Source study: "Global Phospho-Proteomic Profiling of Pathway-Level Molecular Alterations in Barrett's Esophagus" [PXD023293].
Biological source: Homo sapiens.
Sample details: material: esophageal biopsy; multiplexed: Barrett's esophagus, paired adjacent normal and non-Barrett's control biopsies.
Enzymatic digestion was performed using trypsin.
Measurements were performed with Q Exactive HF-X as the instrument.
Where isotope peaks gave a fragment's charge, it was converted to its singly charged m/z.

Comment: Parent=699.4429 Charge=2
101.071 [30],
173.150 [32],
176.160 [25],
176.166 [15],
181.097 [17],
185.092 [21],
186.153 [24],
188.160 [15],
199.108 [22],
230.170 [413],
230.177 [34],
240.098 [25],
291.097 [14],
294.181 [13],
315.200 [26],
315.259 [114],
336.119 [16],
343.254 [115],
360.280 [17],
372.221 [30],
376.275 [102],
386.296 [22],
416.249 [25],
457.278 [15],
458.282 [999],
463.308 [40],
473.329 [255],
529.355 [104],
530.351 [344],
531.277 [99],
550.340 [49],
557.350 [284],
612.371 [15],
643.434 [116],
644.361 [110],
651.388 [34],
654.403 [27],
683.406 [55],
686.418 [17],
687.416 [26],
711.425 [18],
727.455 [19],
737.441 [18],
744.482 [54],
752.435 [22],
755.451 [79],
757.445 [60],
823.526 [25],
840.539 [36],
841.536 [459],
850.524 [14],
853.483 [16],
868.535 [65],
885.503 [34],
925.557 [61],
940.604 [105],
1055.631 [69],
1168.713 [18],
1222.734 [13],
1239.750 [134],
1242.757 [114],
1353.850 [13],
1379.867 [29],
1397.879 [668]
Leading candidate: (+229.16)-IDVPTLGPK(+229.16) - 0.99
Modifications: a TMT 6/10/11-plex tag on the N-terminus and a TMT 6/10/11-plex tag on K9
Precursor mass error: +1.2 ppm
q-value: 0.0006
From protein: Protein-glutamine gamma-glutamyltransferase E (TGM3, Q08188)
Protein positions: 644-652
Taxon: Homo sapiens
Neutral mass: 1396.871 Da
Peak assignments:
| m/z | ion |
|---|---|
| 181.097 | int PT-H2O |
| 199.108 | int PT |
| 230.170 | intact tag |
| 315.259 | a1 |
| 343.254 | b1 |
| 376.275 | y1 |
| 458.282 | b2 |
| 473.329 | y2 |
| 529.355 | a3 |
| 530.351 | y3 |
| 557.350 | b3 |
| 643.434 | y4 |
| 654.403 | b4 |
| 727.455 | y5-NH3 |
| 737.441 | b5-H2O |
| 744.482 | y5 |
| 755.451 | b5 |
| 823.526 | y6-H2O |
| 840.539 | a6 |
| 841.536 | y6 |
| 850.524 | b6-H2O |
| 868.535 | b6 |
| 925.557 | b7 |
| 940.604 | y7 |
| 1055.631 | y8 |
| 1397.879 | precursor |